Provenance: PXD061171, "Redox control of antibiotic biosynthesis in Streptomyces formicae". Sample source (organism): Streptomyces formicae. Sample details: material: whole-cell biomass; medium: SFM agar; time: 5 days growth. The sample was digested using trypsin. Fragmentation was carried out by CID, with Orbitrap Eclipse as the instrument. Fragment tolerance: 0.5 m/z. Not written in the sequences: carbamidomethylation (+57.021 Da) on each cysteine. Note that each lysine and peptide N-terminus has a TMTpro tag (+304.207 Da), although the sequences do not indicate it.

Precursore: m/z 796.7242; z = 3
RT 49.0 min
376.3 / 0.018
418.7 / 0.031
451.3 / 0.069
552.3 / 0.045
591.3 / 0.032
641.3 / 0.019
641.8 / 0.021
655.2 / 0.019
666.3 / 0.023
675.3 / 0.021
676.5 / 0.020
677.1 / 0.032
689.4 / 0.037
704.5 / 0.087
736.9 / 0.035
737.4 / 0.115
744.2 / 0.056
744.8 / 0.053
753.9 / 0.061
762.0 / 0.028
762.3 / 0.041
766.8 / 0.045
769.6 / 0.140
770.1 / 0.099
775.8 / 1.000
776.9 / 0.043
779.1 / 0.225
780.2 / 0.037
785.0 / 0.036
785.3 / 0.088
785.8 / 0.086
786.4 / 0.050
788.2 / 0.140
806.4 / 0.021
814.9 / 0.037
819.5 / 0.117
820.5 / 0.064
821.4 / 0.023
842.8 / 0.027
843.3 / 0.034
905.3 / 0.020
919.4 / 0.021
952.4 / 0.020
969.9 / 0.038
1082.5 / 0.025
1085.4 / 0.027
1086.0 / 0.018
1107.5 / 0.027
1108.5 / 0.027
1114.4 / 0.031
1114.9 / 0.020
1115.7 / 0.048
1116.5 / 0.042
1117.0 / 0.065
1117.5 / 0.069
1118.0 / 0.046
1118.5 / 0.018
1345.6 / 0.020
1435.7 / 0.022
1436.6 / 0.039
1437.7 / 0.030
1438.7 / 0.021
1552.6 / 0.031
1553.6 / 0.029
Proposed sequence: ASQIN(deam)GCAGCIDM(ox)HTK, good
Modifications: deamidation on N5 and oxidation on M13
Elemental formula: C85[13C]14H164N24[15N]4O33S3
Theoretical neutral mass: 2387.1529 Da
Share of listed intensity explained: 19%
Bonds covered: 10 of 15
Matched peaks:
* 376.3 = b1
* 418.7 = y4^2
* 451.3 = y1
* 552.3 = y2
* 591.3 = b3
* 677.1 = y9^2
* 689.4 = y3
* 704.5 = b4
* 785.3 = y11^2
* 819.5 = b5
* 820.5 = b5+i
* 842.8 = y12^2
* 1107.5 = b8
* 1552.6 = b12
* 1553.6 = b12+i